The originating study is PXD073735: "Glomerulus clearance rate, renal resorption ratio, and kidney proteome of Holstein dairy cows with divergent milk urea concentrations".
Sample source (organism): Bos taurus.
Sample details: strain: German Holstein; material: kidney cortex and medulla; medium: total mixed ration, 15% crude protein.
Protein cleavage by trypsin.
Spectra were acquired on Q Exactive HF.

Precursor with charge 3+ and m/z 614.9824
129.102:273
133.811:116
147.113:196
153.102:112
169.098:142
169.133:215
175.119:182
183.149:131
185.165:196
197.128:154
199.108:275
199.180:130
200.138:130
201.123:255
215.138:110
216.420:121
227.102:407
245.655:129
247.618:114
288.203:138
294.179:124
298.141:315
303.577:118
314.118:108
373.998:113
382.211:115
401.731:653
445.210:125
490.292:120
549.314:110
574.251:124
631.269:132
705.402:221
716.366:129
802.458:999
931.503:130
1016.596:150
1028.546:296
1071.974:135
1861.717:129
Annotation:
175.12 y1 +R
549.31 y4 +QVF
705.40 y6 +GV
802.46 y7 +P
401.73 y7 2+
931.50 y8 +E
1028.55 y9 +P
169.10 b2 +PA
298.14 b3 +E
445.21 b4 +F
574.25 b5 +E
631.27 b6 +G
199.11 int. PE-CO
227.10 int. PE
382.21 int. PGVQ
Call: PAEFEGLAPEPGVQVFR
Confidence in the match: 99%
Mass error: -3.2 ppm | Bonds covered: 11 of 16 | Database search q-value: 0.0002 | Species: Bos taurus